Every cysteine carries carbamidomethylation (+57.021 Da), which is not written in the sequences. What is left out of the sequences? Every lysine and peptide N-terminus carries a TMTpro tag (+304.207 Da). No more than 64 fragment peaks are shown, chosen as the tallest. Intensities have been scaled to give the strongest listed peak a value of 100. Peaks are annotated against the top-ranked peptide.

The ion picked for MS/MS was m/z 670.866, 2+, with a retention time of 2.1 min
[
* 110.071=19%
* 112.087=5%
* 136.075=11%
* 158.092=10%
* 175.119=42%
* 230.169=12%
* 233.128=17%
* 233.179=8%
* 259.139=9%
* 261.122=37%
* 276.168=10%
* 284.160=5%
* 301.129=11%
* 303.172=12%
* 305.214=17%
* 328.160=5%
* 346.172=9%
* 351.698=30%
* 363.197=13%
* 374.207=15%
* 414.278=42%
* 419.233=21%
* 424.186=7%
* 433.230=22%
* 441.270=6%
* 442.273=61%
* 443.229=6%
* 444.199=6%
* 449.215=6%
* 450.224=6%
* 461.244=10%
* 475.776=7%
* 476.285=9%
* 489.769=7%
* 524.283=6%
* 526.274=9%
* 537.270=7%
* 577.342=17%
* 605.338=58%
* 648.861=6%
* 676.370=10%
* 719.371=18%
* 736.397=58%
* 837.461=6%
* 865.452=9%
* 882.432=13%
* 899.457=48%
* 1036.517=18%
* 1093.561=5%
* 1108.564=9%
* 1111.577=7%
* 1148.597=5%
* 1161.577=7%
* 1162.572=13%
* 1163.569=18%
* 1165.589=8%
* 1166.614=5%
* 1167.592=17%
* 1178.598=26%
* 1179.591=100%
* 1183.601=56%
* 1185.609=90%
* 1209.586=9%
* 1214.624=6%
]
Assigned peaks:
110.071 immonium H
112.087 immonium R-NH3
136.075 immonium Y
158.092 y(1)-NH3+
175.119 y(1)+
233.128 YP-CO internal
259.139 y(2)-NH3+
261.122 YP internal
276.168 y(2)+
305.214 intact tag
346.172 y(3)-NH3+
363.197 y(3)+
374.207 PYI internal
414.278 a(1)+
424.186 YPY internal
433.230 b(4)++
442.273 b(1)+
476.285 y(4)+
489.769 b(5)++
524.283 b(6)-H2O++
537.270 YPYI internal
577.342 a(2)+
605.338 b(2)+
719.371 y(6)-NH3+
736.397 y(6)+
837.461 a(4)+
865.452 b(4)+
882.432 y(7)-NH3+
899.457 y(7)+
1148.597 b(7)-H2O+
1166.614 b(7)+
What it could be:
- HYPYISTR	99%
Theoretical neutral mass: 1339.7209 Da
Backbone bonds with an ion: 6 of 7
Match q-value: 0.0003
Protein match: Syntaxin-binding protein 1 (STXBP1, P61764)
Protein's organism: Homo sapiens
Observed mass: 1339.717 Da

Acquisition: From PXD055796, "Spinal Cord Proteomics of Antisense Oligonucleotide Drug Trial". Derived from Homo sapiens. Proteolysis: trypsin. Instrument: Orbitrap Astral, HCD.